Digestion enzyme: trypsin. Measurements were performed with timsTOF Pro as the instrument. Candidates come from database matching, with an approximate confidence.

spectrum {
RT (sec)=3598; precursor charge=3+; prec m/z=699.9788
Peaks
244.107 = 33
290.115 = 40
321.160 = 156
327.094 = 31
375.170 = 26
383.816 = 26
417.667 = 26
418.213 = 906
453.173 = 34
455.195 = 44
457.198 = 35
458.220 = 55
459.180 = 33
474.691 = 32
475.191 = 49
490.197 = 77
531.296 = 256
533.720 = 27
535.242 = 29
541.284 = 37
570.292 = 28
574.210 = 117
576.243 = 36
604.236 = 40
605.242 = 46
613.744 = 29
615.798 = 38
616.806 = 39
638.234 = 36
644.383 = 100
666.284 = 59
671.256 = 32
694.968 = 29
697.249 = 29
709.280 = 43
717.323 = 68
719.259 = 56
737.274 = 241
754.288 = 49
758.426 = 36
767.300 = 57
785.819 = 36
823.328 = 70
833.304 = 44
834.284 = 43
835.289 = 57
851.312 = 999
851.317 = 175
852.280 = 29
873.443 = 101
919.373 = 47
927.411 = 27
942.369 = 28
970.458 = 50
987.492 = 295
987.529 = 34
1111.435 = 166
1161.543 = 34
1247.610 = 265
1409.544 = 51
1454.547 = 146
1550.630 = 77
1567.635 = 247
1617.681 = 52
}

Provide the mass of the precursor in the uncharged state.
Multiplying (m/z − 1.00728) by 3 gives a neutral mass of 2096.915 Da.

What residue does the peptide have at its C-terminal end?
Lysine, written K.

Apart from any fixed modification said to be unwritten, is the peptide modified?
Yes, record propionamide on C1 and propionamide on C15.

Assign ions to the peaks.
321.160 → y2 +C(pam)K
418.213 → y3 +P
531.296 → y4 +I
644.383 → y5 +L
758.426 → y6 +N
873.443 → y7 +D
987.492 → y8 +N
1247.610 → y10 +PY
459.180 → b3 +C(pam)HF
574.210 → b4 +D
737.274 → b5 +Y
851.312 → b6 +N
474.691 → b7^2+ +P
1111.435 → b8 +Y
1454.547 → b11 +NDN
1567.635 → b12 +L
970.458 → y8-NH3
615.798 → y10-NH3^2+
719.259 → b5-H2O
833.304 → b6-H2O
834.284 → b6-NH3
604.236 → b9-H2O^2+
709.280 → a5
375.170 → int YNP
490.197 → int DYNP
717.323 → int PYNDNL

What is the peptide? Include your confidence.
C(pam)HFDYNPYNDNLIPC(pam)K (near certain)